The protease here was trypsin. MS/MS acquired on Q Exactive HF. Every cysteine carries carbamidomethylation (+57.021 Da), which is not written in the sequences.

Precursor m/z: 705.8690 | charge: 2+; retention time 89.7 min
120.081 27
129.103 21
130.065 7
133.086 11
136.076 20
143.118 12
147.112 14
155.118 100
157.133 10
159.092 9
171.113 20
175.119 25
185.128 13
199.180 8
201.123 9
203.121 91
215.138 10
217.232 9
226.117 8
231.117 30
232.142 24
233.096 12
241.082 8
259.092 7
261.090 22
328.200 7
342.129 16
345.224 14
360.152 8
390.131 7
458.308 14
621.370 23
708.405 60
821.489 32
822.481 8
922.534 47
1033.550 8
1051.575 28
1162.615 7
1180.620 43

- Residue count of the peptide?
  Number of residues: 12.

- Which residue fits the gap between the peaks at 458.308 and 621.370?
  The gap amounts to 163.062; the matching residue is tyrosine (Y) at residue mass 163.063.

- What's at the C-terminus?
  Arginine (R).

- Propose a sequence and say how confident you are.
  1. VMEETLSYLLGR | 99%

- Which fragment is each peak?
  m/z 175.119: y1
m/z 232.142: y2
m/z 345.224: y3
m/z 458.308: y4
m/z 621.370: y5
m/z 708.405: y6
m/z 821.489: y7
m/z 922.534: y8
m/z 1051.575: y9
m/z 1180.620: y10
m/z 231.117: b2
m/z 328.200: y3-NH3
m/z 1162.615: y10-H2O
m/z 203.121: a2
m/z 143.118: int. LG-CO
m/z 171.113: int. LG
m/z 201.123: int. LS
m/z 215.138: int. TL
m/z 233.096: int. ME-CO
m/z 241.082: int. EE-H2O
m/z 259.092: int. EE
m/z 261.090: int. ME
m/z 390.131: int. MEE
m/z 136.076: Y immonium

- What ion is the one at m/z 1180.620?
  m/z 1180.620 is due to y10, that is, the last 10 residues (EETLSYLLGR), charge 1+.

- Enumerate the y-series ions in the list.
  y1, y2, y3, y4, y5, y6, y7, y8, y9 and y10.